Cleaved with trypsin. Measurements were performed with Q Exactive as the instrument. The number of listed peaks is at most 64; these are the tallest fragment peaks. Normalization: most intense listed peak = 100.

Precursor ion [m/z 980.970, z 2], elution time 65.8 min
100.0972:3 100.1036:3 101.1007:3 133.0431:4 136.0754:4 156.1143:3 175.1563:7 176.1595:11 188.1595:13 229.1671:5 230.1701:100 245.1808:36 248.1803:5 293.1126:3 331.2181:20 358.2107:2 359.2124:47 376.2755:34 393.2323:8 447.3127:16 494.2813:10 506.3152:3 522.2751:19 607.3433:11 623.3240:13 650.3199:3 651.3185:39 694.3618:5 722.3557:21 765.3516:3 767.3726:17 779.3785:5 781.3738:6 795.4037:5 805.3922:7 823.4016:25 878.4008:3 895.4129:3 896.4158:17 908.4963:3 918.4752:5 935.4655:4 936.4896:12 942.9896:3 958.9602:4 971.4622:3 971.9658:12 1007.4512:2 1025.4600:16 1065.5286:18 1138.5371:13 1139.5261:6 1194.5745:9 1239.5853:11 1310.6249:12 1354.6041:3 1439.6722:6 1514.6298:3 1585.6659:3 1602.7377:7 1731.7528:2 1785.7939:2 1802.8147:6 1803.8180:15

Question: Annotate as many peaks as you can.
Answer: 376.2755 -> y1 +K(tmt), 447.3127 -> y2 +A, 607.3433 -> y3 +C(cam), 767.3726 -> y4 +C(cam), 896.4158 -> y5 +E, 1025.4600 -> y6 +E, 1138.5371 -> y7 +L, 1239.5853 -> y8 +T, 1310.6249 -> y9 +A, 1439.6722 -> y10 +E, 1602.7377 -> y11 +Y, 359.2124 -> b1 +(tmt)-E, 522.2751 -> b2 +Y, 651.3185 -> b3 +E, 722.3557 -> b4 +A, 823.4016 -> b5 +T, 936.4896 -> b6 +L, 1065.5286 -> b7 +E, 1194.5745 -> b8 +E, 1354.6041 -> b9 +C(cam), 1514.6298 -> b10 +C(cam), 1585.6659 -> b11 +A, 878.4008 -> y5-H2O, 1007.4512 -> y6-H2O, 805.3922 -> b5-H2O, 918.4752 -> b6-H2O, 331.2181 -> a1, 494.2813 -> a2, 623.3240 -> a3, 694.3618 -> a4, 795.4037 -> a5, 908.4963 -> a6, 971.9658 -> precursor-H2O^2, 293.1126 -> int. YE, 133.0431 -> imm(C(cam)), 136.0754 -> imm(Y), 230.1701 -> whole tag

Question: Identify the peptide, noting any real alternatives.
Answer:
1. (tmt)-EYEATLEEC(cam)C(cam)AK(tmt), 0.99

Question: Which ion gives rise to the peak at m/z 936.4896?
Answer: The peak at m/z 936.4896 is the ion b6, which here means the first 6 residues (EYEATL), charge 1+.

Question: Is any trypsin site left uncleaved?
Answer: No missed cleavages.